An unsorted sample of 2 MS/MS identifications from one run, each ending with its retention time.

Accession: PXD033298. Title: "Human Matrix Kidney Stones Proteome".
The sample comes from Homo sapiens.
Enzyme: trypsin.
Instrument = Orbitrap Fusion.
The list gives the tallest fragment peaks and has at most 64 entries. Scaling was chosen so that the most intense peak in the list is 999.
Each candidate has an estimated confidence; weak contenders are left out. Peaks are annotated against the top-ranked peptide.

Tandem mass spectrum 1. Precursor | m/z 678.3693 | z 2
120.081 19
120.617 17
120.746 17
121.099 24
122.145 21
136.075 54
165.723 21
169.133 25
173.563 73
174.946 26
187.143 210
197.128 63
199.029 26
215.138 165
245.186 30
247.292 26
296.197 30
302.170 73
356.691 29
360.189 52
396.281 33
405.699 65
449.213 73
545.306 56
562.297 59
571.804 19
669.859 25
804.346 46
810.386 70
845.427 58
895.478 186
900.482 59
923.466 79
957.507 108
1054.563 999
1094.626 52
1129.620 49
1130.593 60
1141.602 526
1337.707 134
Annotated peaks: 245.186 is y2, 545.306 is y4, 900.482 is y7, 957.507 is y8, 1054.563 is y9, 1141.602 is y10, 215.138 is b2, 302.170 is b3, 562.297 is y10-H2O(2+), 197.128 is b2-H2O, 187.143 is a2, 669.859 is precursor-NH3(2+), 136.075 is Y immonium
Possible peptides:
1) TLSPGNQLYHLI, 99%
Elution time: 72.3 minutes

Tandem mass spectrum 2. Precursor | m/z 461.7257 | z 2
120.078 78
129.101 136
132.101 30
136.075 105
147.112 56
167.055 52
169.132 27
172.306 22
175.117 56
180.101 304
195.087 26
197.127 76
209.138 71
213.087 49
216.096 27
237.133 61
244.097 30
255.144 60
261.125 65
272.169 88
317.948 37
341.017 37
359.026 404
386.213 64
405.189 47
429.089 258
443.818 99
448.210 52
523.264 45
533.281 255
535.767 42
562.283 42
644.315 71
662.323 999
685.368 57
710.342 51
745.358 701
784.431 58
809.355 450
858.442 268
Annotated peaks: 175.117 is y1, 272.169 is y2, 386.213 is y3, 533.281 is y4, 662.323 is y5, 809.355 is y6, 405.189 is y6(2+), 261.125 is b2, 255.144 is y2-NH3, 644.315 is y5-H2O, 745.358 is y6-CH4SO, 197.127 is b2-CH4SO, 120.078 is F immonium
Possible peptides:
1) IM(+15.99)EFNPR, 99%
Elution time: 33.0 minutes